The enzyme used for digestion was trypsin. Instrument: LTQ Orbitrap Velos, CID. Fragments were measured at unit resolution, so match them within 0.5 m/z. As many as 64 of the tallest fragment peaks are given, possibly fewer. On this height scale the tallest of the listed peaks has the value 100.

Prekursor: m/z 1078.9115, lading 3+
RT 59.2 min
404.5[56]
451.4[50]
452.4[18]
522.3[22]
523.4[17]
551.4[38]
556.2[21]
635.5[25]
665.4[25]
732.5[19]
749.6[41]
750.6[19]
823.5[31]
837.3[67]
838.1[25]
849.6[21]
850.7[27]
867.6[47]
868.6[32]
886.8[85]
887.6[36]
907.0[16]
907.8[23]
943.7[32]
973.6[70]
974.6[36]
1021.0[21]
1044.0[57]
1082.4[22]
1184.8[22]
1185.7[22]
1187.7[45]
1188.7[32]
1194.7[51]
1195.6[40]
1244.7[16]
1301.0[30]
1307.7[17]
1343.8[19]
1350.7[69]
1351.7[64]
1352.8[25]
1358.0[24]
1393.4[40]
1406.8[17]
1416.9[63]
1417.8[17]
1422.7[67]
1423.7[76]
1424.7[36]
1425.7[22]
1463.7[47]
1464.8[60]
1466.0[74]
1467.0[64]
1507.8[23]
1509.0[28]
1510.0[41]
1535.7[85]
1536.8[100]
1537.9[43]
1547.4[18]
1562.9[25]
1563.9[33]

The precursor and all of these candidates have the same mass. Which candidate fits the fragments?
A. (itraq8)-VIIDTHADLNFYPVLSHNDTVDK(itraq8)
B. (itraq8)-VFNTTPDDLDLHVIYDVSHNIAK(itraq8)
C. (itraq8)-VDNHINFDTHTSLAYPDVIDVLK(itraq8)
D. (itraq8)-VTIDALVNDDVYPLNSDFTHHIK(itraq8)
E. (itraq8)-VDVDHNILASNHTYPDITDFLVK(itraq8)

B, peptide (itraq8)-VFNTTPDDLDLHVIYDVSHNIAK(itraq8). Counting the matched b and y ions gives 4 for A, 26 for B, 3 for C, 3 for D and 3 for E.

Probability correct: 0.99
Fragment matches: 1536.8: b11 M+1, 886.8: b13++ or y5, 1535.7: b11, 973.6: y6, 1350.7: y9, 837.3: b12++, 1422.7: b10, 1351.7: y9 M+1, 404.5: b1, 1194.7: b8, 451.4: y1, 1463.7: y10, 867.6: b5, 1187.7: y8, 749.6: y4, 1195.6: b8 M+1, 551.4: b2, 974.6: y6 M+1, 1188.7: y8 M+1, 868.6: b5 M+1, 1301.0: b20++, 850.7: y12++, 635.5: y3, 1562.9: y11, 665.4: b3, 1082.4: b16++, 522.3: y2, 1184.8: y18++, 1021.0: y15++, 849.6: b5-H2O, 732.5: y4-NH3 or y10++, 750.6: y4 M+1, 452.4: y1 M+1, 1307.7: b9, 907.0: y13++